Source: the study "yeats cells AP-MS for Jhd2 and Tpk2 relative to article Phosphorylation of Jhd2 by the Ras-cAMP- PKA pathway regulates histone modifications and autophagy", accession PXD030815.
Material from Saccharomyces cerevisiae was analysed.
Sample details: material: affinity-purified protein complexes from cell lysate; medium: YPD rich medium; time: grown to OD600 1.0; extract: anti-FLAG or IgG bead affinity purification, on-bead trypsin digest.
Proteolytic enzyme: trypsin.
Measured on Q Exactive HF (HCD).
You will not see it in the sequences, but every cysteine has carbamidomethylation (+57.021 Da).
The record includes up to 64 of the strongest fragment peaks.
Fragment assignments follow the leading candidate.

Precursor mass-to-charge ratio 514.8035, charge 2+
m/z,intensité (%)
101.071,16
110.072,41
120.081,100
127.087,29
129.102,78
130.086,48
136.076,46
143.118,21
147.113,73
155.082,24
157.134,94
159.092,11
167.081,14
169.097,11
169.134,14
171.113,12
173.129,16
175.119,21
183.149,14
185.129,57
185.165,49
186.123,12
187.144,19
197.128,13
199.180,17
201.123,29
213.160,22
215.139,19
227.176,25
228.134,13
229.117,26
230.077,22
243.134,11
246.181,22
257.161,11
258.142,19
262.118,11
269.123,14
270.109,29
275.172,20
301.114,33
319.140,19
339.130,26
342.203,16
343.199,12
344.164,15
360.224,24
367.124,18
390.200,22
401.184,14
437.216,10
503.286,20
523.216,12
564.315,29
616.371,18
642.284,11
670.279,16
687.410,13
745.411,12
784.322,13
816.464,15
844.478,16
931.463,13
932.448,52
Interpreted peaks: y1+ 147.113; y2+ 275.172; y3+ 390.200; y4+ 503.286; y5+ 616.371; y6+ 745.411; y7+ 844.478; b2+ 185.129; y1-H2O+ 129.102; y1-NH3+ 130.086; y2-H2O+ 257.161; y2-NH3+ 258.142; a2+ 157.134; int. IVE 342.203; imm Q 101.071
Top hit: AIVEIIDQK
Posterior probability: 99%
Other contenders: none
Formula: C46H81N11O15
Matched intensity: 33%
Bond coverage: 7 of 8
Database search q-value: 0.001
Observed mass: 1027.592 Da